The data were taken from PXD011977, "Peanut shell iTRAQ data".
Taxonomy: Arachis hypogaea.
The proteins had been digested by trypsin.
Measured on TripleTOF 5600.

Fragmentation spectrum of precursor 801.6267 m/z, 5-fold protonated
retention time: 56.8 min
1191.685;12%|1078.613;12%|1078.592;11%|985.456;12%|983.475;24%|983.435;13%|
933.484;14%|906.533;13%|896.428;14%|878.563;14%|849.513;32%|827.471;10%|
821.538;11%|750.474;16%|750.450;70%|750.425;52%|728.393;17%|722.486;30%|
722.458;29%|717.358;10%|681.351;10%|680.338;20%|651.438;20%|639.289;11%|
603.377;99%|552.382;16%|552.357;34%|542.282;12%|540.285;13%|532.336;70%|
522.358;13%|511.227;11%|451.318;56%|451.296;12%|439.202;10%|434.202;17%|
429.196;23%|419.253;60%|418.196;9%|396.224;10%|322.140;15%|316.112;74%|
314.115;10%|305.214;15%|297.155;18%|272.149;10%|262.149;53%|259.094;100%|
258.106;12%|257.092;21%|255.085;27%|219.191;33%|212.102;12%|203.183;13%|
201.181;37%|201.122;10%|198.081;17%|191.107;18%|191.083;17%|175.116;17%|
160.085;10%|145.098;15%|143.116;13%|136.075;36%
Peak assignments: 136.075: imm. Y, 305.214: cleaved tag, 322.140: GYT internal, 419.253: b1, 451.318: y1, 532.336: b2, 552.357: y2, 603.377: b3, 651.438: y3, 722.458: y4, 750.450: b4, 821.538: y5, 849.513: b5, 878.563: y6, 906.533: b6
Suggested sequence: (itraq8)-NLAFVGNGLQELGYTIVSTGGTASALESAGVAVTK(itraq8)
Estimated confidence: 0.90
Chemical formula: C163[13C]14H291N45[15N]2O57
Intensity explained: 37%
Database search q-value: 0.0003
Protein: MGS-like domain-containing protein (Ahy_B10g106236, A0A444XA98)
Position in protein: 94-128
Taxon: Arachis hypogaea
Observed mass: 4003.097 Da